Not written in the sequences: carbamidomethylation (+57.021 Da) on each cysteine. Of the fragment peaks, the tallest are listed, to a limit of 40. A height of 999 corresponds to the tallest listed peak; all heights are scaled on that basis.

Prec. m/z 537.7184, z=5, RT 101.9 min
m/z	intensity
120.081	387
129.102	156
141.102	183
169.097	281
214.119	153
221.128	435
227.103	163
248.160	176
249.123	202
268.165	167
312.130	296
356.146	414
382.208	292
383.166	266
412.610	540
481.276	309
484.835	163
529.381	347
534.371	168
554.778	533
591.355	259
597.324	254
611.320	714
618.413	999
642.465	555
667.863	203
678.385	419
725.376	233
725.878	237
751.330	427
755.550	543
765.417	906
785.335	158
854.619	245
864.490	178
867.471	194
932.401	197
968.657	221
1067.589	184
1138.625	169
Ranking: {"SSHASLNGRPTLLDPAVNVLILRLK": "99%"}
Theoretical neutral mass: 2683.5497 Da | Precursor mass error: +2.2 ppm | Share of listed intensity explained: 60% | Bond coverage: 12 of 24 | Protein: Pre-mRNA-splicing regulator female-lethal(2)D (LOC113505526, A0A7E5WU53) | Residues: 114-138 | Taxon: Trichoplusia ni | Neutral mass: 2683.556 Da | Order not fixed by the main ion series: S1-H3, S5-T11, P15-A16, L22-K25
Identified fragments: {"529.381": "y4", "642.465": "y5", "755.550": "y6", "854.619": "y7", "968.657": "y8", "484.835": "y8++", "534.371": "y9++", "618.413": "y11++", "412.610": "y11+++", "312.130": "b3", "383.166": "b4", "554.778": "b11++", "611.320": "b12++", "667.863": "b13++", "725.376": "b14++", "129.102": "y1-H2O", "141.102": "int PA-CO", "169.097": "int PA", "214.119": "int VN", "268.165": "int PAV", "382.208": "int PAVN", "481.276": "int PAVNV", "725.878": "b14++ isotope"}

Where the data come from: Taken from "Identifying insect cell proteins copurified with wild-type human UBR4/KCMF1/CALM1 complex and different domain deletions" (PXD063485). Species: Trichoplusia ni. Recorded for this sample: strain: High Five cells; material: purified recombinant human UBR4/KCMF1/CALM1 complex with copurified insect proteins; extract: HisTrap affinity and size-exclusion purification. Digested with trypsin. Spectra were acquired by HCD fragmentation; the instrument was Orbitrap Exploris 480.